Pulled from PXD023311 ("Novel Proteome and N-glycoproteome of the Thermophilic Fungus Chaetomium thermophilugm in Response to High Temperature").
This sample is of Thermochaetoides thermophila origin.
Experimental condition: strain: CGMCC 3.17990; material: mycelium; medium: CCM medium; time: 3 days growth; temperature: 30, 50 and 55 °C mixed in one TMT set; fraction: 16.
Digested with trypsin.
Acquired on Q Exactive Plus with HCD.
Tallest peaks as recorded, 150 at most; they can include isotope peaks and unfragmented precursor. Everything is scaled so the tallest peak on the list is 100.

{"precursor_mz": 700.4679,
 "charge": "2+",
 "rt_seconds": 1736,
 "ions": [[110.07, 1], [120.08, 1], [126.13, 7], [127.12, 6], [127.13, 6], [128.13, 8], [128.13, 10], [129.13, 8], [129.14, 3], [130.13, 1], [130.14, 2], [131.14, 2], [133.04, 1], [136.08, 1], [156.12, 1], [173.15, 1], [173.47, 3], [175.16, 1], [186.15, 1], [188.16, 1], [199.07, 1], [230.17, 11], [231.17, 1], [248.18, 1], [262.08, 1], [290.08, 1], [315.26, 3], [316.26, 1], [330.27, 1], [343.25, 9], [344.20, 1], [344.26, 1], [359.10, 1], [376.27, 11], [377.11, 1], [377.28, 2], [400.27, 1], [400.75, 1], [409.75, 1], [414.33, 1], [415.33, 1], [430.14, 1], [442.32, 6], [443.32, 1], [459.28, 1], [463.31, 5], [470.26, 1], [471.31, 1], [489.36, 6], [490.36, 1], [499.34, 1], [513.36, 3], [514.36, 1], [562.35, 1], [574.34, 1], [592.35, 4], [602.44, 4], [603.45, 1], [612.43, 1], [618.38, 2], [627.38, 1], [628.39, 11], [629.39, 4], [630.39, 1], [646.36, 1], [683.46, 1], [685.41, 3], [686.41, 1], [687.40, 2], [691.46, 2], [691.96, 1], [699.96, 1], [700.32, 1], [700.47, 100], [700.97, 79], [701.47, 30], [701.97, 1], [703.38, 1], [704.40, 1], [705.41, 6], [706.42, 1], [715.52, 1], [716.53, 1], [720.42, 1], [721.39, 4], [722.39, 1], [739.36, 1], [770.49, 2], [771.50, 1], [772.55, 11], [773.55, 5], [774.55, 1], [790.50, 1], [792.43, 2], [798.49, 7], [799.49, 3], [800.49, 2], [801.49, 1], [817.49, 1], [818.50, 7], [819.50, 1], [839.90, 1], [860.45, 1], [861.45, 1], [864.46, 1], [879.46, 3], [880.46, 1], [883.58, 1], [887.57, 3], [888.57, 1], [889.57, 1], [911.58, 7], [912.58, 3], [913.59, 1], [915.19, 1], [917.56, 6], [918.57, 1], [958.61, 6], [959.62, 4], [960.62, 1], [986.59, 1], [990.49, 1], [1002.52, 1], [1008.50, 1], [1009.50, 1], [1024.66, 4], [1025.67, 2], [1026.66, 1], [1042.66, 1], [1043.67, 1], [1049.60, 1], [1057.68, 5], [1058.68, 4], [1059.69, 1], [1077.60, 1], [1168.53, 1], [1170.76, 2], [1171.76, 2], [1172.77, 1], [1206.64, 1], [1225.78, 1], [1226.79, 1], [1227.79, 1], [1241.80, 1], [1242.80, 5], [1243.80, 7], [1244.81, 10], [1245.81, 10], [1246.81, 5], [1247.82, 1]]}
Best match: (+229.16)-LVADGLIIK(+229.16) [almost certain, 99%]
Formula: C60[13C]8H120N12[15N]2O16 | Precursor error: -0.2 ppm | Matched intensity: 77% | Backbone bonds with an ion: 8 of 8 | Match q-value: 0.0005 | Protein: Ribosomal protein L19 (CTHT_0047080, G0S9T3) | Species: Chaetomium thermophilum | Stretches of unproven order: none
Explained peaks:
y(1): 376.27
y(2): 489.36
y(3): 602.44
y(4): 715.52
y(5): 772.55
y(6): 887.57
y(7): 958.61
y(8): 1057.68
b(1): 343.25
b(2): 442.32
b(3): 513.36
b(4): 628.39
b(5): 685.41
b(6): 798.49
b(7): 911.58
b(8): 1024.66
a(1): 315.26
a(2): 414.33
a(6): 770.49
a(7): 883.58
precursor-H2O 2+: 691.46
precursor 2+: 700.47
intact tag: 230.17
tag reporter: 126.13
tag reporter: 127.12
tag reporter: 127.13
tag reporter: 128.13
tag reporter: 128.13
tag reporter: 129.13
tag reporter: 129.14
tag reporter: 130.13
tag reporter: 130.14
tag reporter: 131.14
intact tag M+1: 231.17
a(1) M+1: 316.26
b(1) M+1: 344.26
y(1) M+1: 377.28
a(2) M+1: 415.33
b(2) M+1: 443.32
y(2) M+1: 490.36
b(3) M+1: 514.36
y(3) M+1: 603.45
b(4) M+1: 629.39
b(4) M+2: 630.39
b(5) M+1: 686.41
precursor-H2O 2+ M+1: 691.96
precursor 2+ M+1: 700.97
precursor 2+ M+2: 701.47
precursor 2+ M+3: 701.97
y(4) M+1: 716.53
a(6) M+1: 771.50
y(5) M+1: 773.55
y(5) M+2: 774.55
b(6) M+1: 799.49
y(6) M+1: 888.57
y(6) M+2: 889.57
b(7) M+1: 912.58
b(7) M+2: 913.59
y(7) M+1: 959.62
y(7) M+2: 960.62
b(8) M+1: 1025.67
b(8) M+2: 1026.66
y(8) M+1: 1058.68
y(8) M+2: 1059.69